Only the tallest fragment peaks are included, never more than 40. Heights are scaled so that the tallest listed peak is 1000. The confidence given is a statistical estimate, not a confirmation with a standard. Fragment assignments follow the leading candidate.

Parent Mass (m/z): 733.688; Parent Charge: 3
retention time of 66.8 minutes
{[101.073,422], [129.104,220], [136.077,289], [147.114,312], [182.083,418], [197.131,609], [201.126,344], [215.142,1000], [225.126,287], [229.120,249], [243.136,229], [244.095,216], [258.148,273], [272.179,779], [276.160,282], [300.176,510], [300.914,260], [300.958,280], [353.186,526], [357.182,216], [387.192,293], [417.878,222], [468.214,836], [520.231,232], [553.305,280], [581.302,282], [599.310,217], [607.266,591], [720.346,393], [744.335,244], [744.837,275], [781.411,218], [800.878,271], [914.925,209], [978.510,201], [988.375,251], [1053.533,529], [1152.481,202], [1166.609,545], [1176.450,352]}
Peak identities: imm(Q) at 101.073, y1-H2O at 129.104, y1 at 147.114, internal-IS at 201.126, a2 at 215.142, b2-H2O at 225.126, internal-DI at 229.120, b2 at 243.136, internal-QD at 244.095, y2-H2O at 258.148, y2 at 276.160, b3-H2O at 353.186, internal-LQD at 357.182, y3-H2O at 387.192, b4-H2O at 468.214, y4 at 520.231, b5-H2O at 581.302, b5 at 599.310, y5 at 607.266, y6 at 720.346, y13++ at 744.335, y13++ M+1 at 744.837, b7-H2O at 781.411, y14++ at 800.878, y16++ at 914.925
Best match: ELQDIISILGMDELSDEEK, carrying a sodium ion in place of a proton (+21.982 Da) at an undetermined site (0.90)
Precursor neutral mass: 2198.042 Da

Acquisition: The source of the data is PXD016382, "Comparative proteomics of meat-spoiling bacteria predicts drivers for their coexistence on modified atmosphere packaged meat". The digest was prepared with trypsin. The instrument in this experiment was Q Exactive HF-X; ions were fragmented by HCD.